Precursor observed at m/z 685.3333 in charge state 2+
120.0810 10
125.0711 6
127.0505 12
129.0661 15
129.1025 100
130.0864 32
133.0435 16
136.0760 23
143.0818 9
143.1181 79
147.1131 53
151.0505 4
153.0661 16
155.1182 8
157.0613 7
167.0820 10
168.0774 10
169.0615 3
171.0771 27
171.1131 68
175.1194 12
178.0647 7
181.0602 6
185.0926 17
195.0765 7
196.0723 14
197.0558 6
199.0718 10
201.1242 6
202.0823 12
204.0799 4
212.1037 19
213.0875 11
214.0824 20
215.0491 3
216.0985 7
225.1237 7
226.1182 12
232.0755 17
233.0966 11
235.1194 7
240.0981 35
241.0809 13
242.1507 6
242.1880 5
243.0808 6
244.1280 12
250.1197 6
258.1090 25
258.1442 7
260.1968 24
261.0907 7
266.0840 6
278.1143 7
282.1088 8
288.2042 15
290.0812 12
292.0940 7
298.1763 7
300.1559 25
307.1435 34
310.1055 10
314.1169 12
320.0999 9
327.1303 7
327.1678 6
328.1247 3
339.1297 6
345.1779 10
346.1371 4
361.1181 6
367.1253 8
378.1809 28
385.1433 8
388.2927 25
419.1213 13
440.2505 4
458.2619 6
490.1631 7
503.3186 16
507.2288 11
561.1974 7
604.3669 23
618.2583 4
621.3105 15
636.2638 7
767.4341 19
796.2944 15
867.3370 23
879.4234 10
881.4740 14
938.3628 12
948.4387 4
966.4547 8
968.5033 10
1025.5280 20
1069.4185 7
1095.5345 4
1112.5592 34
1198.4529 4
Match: (+42.01)-TNSGSNYTDKLK (confidence 90%)
Calculated monoisotopic mass: 1368.6521 Da
Precursor mass error: -0.1 ppm
Explained intensity: 36%
Bonds covered: 10 of 11
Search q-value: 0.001
Protein: Galactose/glucose-binding lipoprotein (mglB, Q73KK1)
Residues: 391-402
Protein's organism: Treponema denticola
Neutral mass: 1368.652 Da
Stretches of unproven order: T1-N2
Identified fragments: y1-H2O at 129.1025; y1-NH3 at 130.0864; immonium Y at 136.0760; y1 at 147.1131; b2-H2O at 240.0981; b2-NH3 at 241.0809; y2-H2O at 242.1880; b2 at 258.1090; y2 at 260.1968; b3-H2O at 327.1303; int. TDK-H2O at 327.1678; int. TDK at 345.1779; int. NSGS at 346.1371; y3 at 388.2927; int. TDKL at 458.2619; y4 at 503.3186; y5 at 604.3669; y6 at 767.4341; y7 at 881.4740; y8 at 968.5033; y9 at 1025.5280; y10-NH3 at 1095.5345; y10 at 1112.5592

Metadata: Sampled organism(s): Treponema denticola ATCC 35405. The sample: strain: ATCC 35405. Digestion was done with trypsin. Fragmentation by HCD; spectra measured on Q Exactive.